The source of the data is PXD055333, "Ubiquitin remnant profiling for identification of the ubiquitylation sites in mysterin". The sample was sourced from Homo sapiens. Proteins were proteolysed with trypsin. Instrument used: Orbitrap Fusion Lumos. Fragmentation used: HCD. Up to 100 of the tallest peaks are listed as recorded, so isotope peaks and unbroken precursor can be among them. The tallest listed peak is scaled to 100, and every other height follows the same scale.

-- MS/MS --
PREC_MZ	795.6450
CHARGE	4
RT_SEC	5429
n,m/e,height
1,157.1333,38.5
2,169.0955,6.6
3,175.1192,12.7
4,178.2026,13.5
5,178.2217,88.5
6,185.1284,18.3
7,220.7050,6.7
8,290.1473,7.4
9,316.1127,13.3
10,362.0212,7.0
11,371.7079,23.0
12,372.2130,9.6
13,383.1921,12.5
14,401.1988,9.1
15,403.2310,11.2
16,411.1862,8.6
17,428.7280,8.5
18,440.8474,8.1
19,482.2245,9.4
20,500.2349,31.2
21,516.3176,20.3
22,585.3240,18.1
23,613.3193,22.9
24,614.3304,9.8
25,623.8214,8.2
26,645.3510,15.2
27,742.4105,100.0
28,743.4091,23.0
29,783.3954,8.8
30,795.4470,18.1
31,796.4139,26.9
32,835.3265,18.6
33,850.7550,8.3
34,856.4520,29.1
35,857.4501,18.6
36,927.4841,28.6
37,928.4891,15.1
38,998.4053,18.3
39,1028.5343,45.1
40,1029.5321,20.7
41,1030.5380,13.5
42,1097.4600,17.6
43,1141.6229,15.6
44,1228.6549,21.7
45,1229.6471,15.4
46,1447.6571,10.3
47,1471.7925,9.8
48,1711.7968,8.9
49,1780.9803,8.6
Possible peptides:
#1 AIEEGIPAFTC(cam)EEYVK(gg)SLTANPELIDR	very strong
Mods: carbamidomethylation on C11 and a diglycine remnant of ubiquitin on K16 | Elemental formula: C139H219N35O48S | Calculated mass: 3178.5492 Da | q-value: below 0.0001 | Source protein: Exosome complex exonuclease RRP44 (DIS3, Q9Y2L1) | Species: Homo sapiens | Observed mass: 3178.551 Da
Fragment matches: 175.1192 (y1) | 290.1473 (y2) | 403.2310 (y3) | 516.3176 (y4) | 645.3510 (y5) | 742.4105 (y6) | 371.7079 (y6²⁺) | 856.4520 (y7) | 428.7280 (y7²⁺) | 927.4841 (y8) | 1028.5343 (y9) | 1141.6229 (y10) | 1228.6549 (y11) | 185.1284 (b2) | 500.2349 (b5) | 613.3193 (b6) | 482.2245 (b5-H2O) | 157.1333 (a2) | 585.3240 (a6) | 169.0955 (PA internal) | 316.1127 (EEG internal) | 372.2130 (y6²⁺ iso1) | 743.4091 (y6 iso1) | 857.4501 (y7 iso1) | 928.4891 (y8 iso1) | 1029.5321 (y9 iso1) | 1030.5380 (y9 iso2)